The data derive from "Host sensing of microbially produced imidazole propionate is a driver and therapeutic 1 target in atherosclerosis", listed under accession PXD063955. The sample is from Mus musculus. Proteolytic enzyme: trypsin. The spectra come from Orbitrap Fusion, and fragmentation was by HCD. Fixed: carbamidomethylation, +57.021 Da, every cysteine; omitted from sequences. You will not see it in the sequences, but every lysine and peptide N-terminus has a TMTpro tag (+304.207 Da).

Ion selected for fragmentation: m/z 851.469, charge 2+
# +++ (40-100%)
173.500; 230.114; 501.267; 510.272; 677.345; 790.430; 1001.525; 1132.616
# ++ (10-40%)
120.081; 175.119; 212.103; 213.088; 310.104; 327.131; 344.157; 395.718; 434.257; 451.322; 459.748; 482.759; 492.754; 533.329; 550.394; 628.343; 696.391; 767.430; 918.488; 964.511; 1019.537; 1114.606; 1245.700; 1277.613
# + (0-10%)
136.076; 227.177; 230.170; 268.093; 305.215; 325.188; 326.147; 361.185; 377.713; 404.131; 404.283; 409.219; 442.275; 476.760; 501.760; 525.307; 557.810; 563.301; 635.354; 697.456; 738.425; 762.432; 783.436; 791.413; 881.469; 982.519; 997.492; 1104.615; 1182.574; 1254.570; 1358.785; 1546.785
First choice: EENIQTLLINPN
Confidence in the match: firm
Runners-up: -
Share of listed intensity explained: 49%
Bond coverage: 10 of 11
Protein: Multifunctional protein CAD (Cad, B2RQC6)
Explained peaks: y2-H2O 212.103 | y2-NH3 213.088 | int(LL) 227.177 | y2 230.114 | intact tag 305.215 | int(INP) 325.188 | y3-H2O 326.147 | y3-NH3 327.131 | y3 344.157 | b1 434.257 | b2 563.301 | b3 677.345 | a4 762.432 | y7-NH3 767.430 | b4 790.430 | b5 918.488 | b6-H2O 1001.525 | b6 1019.537 | b7-H2O 1114.606 | b7 1132.616 | b8 1245.700 | b9 1358.785